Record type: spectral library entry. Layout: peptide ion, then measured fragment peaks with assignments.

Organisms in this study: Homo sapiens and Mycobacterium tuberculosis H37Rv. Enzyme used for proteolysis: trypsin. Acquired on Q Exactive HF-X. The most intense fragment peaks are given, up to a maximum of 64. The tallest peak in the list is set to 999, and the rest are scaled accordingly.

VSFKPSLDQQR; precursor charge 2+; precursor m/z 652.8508
- 101.071,22 (Q immonium)
- 102.055,12
- 110.072,163
- 120.081,209 (F immonium)
- 129.066,15
- 129.102,684
- 130.086,42
- 136.075,16
- 136.087,48
- 147.113,51
- 158.092,14 (y1-NH3)
- 159.112,18 (a2)
- 164.082,23
- 166.061,18
- 175.119,102 (y1)
- 187.108,37 (b2)
- 201.123,13 (internal-SL)
- 223.156,12
- 229.130,16
- 231.149,15
- 237.135,31
- 240.098,19
- 251.113,17
- 251.150,16
- 257.128,13
- 260.196,14
- 276.170,182 (internal-FK)
- 290.146,26
- 293.113,36
- 303.143,27
- 316.165,54 (b3-H2O)
- 320.136,15
- 338.662,19
- 343.217,13
- 359.240,26
- 360.244,30
- 363.202,25 (internal-SFK)
- 366.178,14
- 382.187,14
- 391.172,12
- 394.186,17
- 407.200,17
- 422.218,39 (y7++)
- 431.236,95 (y3)
- 477.261,15 (y8-H2O++)
- 486.266,68 (y8++)
- 523.225,48
- 544.272,13
- 546.262,19 (y4)
- 603.316,33 (y10++)
- 608.315,36
- 618.299,13
- 635.322,48
- 636.310,81
- 644.343,14 (parent-NH3++)
- 659.347,16 (y5)
- 677.300,16
- 725.435,15
- 746.379,54 (y6)
- 825.423,19 (y7-H2O)
- 826.407,30 (y7-NH3)
- 843.431,999 (y7)
- 971.525,50 (y8)
- 1118.598,33 (y9)
Estimated confidence: 0.99

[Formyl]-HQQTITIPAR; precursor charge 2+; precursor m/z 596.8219
- 101.071,100 (Q immonium)
- 102.055,95
- 110.071,410 (H immonium)
- 120.081,59
- 129.102,406
- 130.086,253
- 136.076,93
- 138.066,45 (a1)
- 147.113,457
- 155.093,44
- 165.077,56
- 166.061,358 (b1)
- 175.119,223 (y1)
- 183.088,95
- 201.123,54
- 230.149,132
- 248.114,67
- 248.160,531
- 249.160,84
- 253.166,65
- 266.124,218 (a2)
- 276.109,170 (b2-H2O)
- 294.119,396 (b2)
- 311.145,96
- 326.182,153 (y3-NH3)
- 343.208,429 (y3)
- 347.229,135
- 404.167,70 (b3-H2O)
- 422.177,146 (b3)
- 456.293,102 (y4)
- 505.215,155 (b4-H2O)
- 505.291,103 (y9-H2O++)
- 519.291,58
- 523.226,88 (b4)
- 523.288,59
- 557.340,368 (y5)
- 565.308,171
- 578.815,65
- 579.308,111
- 582.827,153
- 587.335,76
- 587.819,574 (parent-H2O++)
- 617.340,140
- 618.294,51 (b5-H2O)
- 670.424,278 (y6)
- 688.414,66
- 716.411,208
- 719.347,131 (b6-H2O)
- 771.472,546 (y7)
- 817.456,101
- 845.450,999
- 881.520,76 (y8-H2O)
- 882.505,93 (y8-NH3)
- 899.529,680 (y8)
- 916.524,190
- 922.487,47
- 944.519,359
- 1001.539,67
- 1010.562,130 (y9-NH3)
- 1017.572,97
- 1027.584,228 (y9)
- 1037.573,81
- 1045.565,127
- 1063.587,45
Estimated confidence: 0.90

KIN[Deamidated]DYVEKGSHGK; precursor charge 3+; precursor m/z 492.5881
- 102.056,114 (E immonium)
- 110.072,441 (H immonium)
- 129.103,999 (y1-H2O)
- 130.087,145 (y1-NH3)
- 136.076,204 (Y immonium)
- 147.113,229 (y1)
- 173.093,74
- 175.119,273
- 197.166,121
- 201.088,66
- 204.135,173 (y2)
- 225.160,55 (b2-NH3)
- 240.135,127 (internal-EK-H2O)
- 249.124,105
- 258.145,125 (internal-EK)
- 276.156,81
- 288.203,82
- 294.121,58
- 298.660,58 (y6-NH3++)
- 323.183,318 (y3-H2O)
- 340.678,111
- 341.195,67 (y3)
- 344.146,81 (internal-IN[Deamidated]D)
- 349.684,84
- 355.181,227
- 389.215,58
- 394.125,135 (internal-N[Deamidated]DY)
- 394.215,55
- 396.167,120
- 396.717,61
- 425.263,93
- 435.698,71
- 444.704,244
- 452.233,371
- 460.252,145
- 460.737,65
- 461.241,81
- 472.241,75 (b4)
- 480.913,55
- 484.231,182
- 485.248,403 (y5)
- 486.914,193 (parent-NH3+++)
- 502.763,104 (y9++)
- 508.299,194
- 551.743,61
- 560.277,77 (y10++)
- 561.304,204
- 572.299,97
- 608.784,55 (y11-H2O++)
- 613.344,172 (y6)
- 617.290,92 (b5-H2O)
- 617.789,185 (y11++)
- 618.288,266 (y11++ isotope)
- 623.293,55
- 635.304,77 (b5)
- 645.361,58
- 674.332,208 (y12++)
- 709.357,82
- 724.372,59 (y7-H2O)
- 734.379,56 (b6)
- 742.387,243 (y7)
- 841.452,104 (y8)
- 863.418,55 (b7)
- 1031.455,59
Estimated confidence: 0.99

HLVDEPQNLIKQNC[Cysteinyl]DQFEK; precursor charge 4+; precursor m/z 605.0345
- 101.071,106 (Q immonium)
- 102.055,141 (E immonium)
- 110.072,327 (H immonium)
- 115.087,212
- 120.081,106 (F immonium)
- 129.102,532 (y1-H2O)
- 130.086,106 (y1-NH3)
- 136.076,40
- 147.113,179 (y1)
- 199.180,53
- 200.139,181 (internal-NL-CO)
- 209.092,39
- 223.155,237 (a2)
- 226.119,214 (internal-PQ)
- 228.134,155 (internal-NL)
- 240.134,41
- 242.186,60 (internal-IK)
- 244.166,50
- 251.150,412 (b2)
- 258.145,102 (y2-H2O)
- 276.155,78 (y2)
- 323.135,52
- 323.171,48
- 332.208,102 (b3-H2O)
- 339.166,35
- 340.161,59 (internal-PQN)
- 341.218,69 (internal-NLI)
- 350.219,130 (b3)
- 354.687,34
- 382.136,36
- 423.224,102 (y3)
- 465.245,408 (b4)
- 481.204,33
- 495.220,49
- 533.276,38 (y4-H2O)
- 534.254,79 (y4-NH3)
- 551.282,114 (y4)
- 566.292,122 (a5)
- 576.278,170
- 594.288,999 (b5)
- 602.944,49
- 608.619,41 (y14+++)
- 621.252,47 (y9-NH3++)
- 629.763,221 (y9++)
- 666.310,98 (y5)
- 686.305,191 (y10++)
- 691.348,43
- 708.250,32
- 742.848,95 (y11++)
- 791.352,63 (y12-NH3++)
- 799.869,196 (y12++)
- 819.400,87 (b7)
- 846.871,35
- 855.385,105 (y13-NH3++)
- 888.322,81 (y6)
- 894.910,33
- 895.405,39
- 933.442,68 (b8)
- 1002.365,157 (y7)
- 1112.412,55 (y8-H2O)
- 1113.400,158 (y8-NH3)
- 1130.424,183 (y8)
- 1258.520,186 (y9)
- 1371.601,47 (y10)
Estimated confidence: 0.90